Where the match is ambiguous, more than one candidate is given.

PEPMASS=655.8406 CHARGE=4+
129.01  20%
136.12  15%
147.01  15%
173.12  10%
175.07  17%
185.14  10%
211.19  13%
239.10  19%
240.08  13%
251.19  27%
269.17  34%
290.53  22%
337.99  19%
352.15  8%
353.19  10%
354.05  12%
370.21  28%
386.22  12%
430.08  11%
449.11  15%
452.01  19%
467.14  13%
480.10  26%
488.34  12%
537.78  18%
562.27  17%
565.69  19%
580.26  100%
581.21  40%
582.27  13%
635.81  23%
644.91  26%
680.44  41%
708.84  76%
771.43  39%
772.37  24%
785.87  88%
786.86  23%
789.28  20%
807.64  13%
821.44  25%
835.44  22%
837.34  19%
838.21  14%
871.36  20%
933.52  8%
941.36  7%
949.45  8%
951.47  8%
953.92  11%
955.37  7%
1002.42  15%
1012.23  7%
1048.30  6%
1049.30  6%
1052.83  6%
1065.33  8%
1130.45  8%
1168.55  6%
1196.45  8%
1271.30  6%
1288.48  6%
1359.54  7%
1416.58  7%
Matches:
* LHSVHQHYQSAAGPGVNGTVPLTHI, 99%
Mods: none | Precursor error: +1.0 ppm | Cleavages seen: 13 of 24 | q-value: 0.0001 | Organism: Xenopus laevis | Order taken from the database: L1-H2, V4-Y8, S10-A11, P14-G15, G18-V20, P21-L22, H24-I25
Peak assignments:
136.12	imm(Y)
251.19	b2
269.17	y2
337.99	b3
352.15	y3-18 or b6^2+
370.21	y3
562.27	y5-18
565.69	b9^2+
580.26	y5
581.21	y5 isotope
644.91	b11^2+
680.44	b12^2+
708.84	b13^2+
785.87	b15^2+
821.44	b7-18
835.44	b16^2+
837.34	y8
933.52	y9-18
951.47	y9
1002.42	b8
1012.23	b20-18^2+
1130.45	b9
1288.48	b11
1359.54	b12
1416.58	b13

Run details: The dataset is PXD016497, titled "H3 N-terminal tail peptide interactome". The sample derives from Xenopus laevis. Recorded for this sample: material: egg extract; extract: biotinylated H3.3 N-terminal tail peptide pull-down, streptavidin beads. The peptides result from digestion with trypsin. Spectra from Orbitrap Fusion, fragmentation method HCD. Fragments were measured at unit resolution, so match them within 0.5 m/z.